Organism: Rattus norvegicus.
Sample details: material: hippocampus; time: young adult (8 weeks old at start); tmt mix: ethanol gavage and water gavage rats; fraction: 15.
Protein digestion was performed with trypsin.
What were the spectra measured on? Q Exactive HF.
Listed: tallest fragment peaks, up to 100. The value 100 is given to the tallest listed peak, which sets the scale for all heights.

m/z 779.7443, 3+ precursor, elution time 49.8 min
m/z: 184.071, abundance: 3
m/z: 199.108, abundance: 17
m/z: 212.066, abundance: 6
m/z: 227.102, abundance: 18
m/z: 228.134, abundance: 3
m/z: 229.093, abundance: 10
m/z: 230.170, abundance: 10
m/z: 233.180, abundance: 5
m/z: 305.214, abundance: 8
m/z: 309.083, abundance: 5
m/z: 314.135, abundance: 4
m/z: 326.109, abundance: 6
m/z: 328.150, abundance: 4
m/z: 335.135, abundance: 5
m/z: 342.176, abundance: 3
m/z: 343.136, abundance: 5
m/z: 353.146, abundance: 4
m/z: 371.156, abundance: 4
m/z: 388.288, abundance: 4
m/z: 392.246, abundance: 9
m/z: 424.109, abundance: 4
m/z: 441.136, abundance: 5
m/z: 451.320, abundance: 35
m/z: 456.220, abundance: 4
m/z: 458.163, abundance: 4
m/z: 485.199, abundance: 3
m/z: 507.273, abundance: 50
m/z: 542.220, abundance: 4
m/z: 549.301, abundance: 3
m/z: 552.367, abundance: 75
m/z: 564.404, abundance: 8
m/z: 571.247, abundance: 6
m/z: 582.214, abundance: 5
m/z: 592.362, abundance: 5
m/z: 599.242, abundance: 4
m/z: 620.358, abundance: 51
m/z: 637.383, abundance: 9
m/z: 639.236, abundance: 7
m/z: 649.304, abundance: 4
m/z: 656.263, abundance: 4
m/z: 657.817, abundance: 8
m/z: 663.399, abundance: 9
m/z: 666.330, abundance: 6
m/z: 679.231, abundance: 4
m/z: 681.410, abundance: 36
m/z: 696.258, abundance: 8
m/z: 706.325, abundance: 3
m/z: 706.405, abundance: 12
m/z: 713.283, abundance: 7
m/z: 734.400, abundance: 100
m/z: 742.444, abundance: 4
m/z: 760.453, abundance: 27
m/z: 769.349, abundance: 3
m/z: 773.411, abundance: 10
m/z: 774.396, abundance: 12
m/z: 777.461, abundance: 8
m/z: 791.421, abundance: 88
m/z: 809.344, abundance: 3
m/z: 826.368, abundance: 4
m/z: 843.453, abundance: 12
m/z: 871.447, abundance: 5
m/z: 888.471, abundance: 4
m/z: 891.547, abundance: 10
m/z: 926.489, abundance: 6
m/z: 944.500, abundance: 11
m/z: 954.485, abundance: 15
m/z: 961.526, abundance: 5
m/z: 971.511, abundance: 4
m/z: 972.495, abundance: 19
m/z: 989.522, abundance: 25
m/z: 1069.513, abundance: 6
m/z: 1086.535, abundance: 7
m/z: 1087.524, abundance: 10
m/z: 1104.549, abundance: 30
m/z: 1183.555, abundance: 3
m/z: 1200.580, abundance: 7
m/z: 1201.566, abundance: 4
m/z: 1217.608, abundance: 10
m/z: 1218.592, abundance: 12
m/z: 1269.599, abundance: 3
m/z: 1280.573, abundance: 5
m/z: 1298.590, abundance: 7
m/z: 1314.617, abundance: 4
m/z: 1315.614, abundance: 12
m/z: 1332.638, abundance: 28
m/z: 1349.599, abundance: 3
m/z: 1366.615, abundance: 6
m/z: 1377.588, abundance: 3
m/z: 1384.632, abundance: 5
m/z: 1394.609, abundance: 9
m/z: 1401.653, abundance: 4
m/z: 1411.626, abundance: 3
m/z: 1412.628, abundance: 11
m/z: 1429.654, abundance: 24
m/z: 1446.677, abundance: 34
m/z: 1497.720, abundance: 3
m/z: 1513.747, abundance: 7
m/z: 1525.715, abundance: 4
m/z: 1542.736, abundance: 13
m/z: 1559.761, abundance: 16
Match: (+304.21)-SDLNGPTDNNNIPETK(+304.21) [confident, 99%]
Modified residues: a TMTpro tag on the N-terminus and a TMTpro tag on K16
Monoisotopic mass: 2336.2105 Da
Mass error: +0.2 ppm
Organism: Rattus norvegicus
Precursor neutral mass: 2336.211 Da
Interpreted peaks: 451.320: y1; 552.367: y2; 681.410: y3; 891.547: y5; 392.246: b1; 507.273: b2; 620.358: b3; 734.400: b4; 791.421: b5; 888.471: b6; 989.522: b7; 1104.549: b8; 1218.592: b9; 1332.638: b10; 1446.677: b11; 1559.761: b12; 663.399: y3-H2O; 760.453: y4-H2O; 773.411: b5-H2O; 774.396: b5-NH3; 871.447: b6-NH3; 971.511: b7-H2O; 972.495: b7-NH3; 1086.535: b8-H2O; 1087.524: b8-NH3; 1200.580: b9-H2O; 1201.566: b9-NH3; 1314.617: b10-H2O; 1315.614: b10-NH3; 1429.654: b11-NH3; 1542.736: b12-NH3; 592.362: a3; 706.405: a4; 961.526: a7; 199.108: internal PT; 227.102: internal PE; 228.134: internal LN; 229.093: internal NN; 314.135: internal PTD; 328.150: internal PET; 342.176: internal NNI; 343.136: internal NNN; 371.156: internal GPTD; 456.220: internal NNNI; 458.163: internal DNNN; 542.220: internal PTDNN; 656.263: internal PTDNNN; 305.214: intact tag